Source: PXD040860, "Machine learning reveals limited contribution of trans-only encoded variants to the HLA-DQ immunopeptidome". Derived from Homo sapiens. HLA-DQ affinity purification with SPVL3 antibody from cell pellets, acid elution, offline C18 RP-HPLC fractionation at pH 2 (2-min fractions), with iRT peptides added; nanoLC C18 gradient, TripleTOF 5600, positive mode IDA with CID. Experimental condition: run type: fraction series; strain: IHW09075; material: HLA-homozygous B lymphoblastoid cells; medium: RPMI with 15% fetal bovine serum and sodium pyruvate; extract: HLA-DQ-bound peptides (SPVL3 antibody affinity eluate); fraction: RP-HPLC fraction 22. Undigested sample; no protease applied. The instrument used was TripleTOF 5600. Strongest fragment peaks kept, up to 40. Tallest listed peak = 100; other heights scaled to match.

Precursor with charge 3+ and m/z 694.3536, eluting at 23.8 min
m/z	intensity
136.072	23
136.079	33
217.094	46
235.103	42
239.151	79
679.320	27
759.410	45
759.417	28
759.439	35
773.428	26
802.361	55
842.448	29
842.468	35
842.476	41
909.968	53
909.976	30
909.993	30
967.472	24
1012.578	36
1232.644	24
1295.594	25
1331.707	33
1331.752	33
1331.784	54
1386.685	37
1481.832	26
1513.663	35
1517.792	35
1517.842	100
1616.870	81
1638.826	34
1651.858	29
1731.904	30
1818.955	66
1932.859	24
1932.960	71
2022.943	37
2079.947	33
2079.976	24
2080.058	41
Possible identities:
1. FDSDVGEYRAVTELGRPVA, probability 0.90
Mods: none | Observed mass: 2080.039 Da
Assignments: 235.103 -> a2; 759.410 -> y14^2+; 842.476 -> y8; 909.968 -> y17^2+; 967.472 -> y18^2+; 1012.578 -> y10; 1331.752 -> y12; 1517.792 -> y14; 1616.870 -> y15; 1731.904 -> y16; 1818.955 -> y17